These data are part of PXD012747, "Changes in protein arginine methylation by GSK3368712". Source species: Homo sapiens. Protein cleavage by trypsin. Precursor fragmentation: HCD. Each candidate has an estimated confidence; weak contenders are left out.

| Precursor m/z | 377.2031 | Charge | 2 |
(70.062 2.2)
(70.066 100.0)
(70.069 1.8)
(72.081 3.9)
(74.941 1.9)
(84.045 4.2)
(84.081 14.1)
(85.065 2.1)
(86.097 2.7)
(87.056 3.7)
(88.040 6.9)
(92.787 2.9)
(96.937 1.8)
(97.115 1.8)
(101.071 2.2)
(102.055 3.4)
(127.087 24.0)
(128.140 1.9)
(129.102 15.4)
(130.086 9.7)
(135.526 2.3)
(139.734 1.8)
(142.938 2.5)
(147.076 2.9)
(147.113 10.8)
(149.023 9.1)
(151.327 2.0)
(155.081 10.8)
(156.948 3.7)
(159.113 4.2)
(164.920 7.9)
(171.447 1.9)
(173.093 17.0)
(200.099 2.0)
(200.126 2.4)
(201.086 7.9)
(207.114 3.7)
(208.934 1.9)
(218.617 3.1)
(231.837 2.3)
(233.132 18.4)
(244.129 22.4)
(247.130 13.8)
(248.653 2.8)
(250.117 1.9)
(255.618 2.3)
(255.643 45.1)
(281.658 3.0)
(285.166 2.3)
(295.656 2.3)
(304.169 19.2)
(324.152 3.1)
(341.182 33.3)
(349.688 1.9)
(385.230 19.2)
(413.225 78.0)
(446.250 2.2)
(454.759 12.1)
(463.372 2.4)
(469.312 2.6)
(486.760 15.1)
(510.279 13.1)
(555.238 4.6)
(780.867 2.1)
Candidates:
1. GR(+14.02)GQPPQ (0.80)
Ion assignments: 70.07 immonium P, 84.05 immonium Q-17, 101.07 immonium Q, 147.08 y1, 207.11 b4^2+, 244.13 y2, 247.13 b5-17^2+, 255.64 b5^2+, 285.17 b3, 295.66 b6-17^2+, 304.17 b6^2+, 324.15 y3-17, 341.18 y3, 385.23 a4, 413.23 b4, 510.28 b5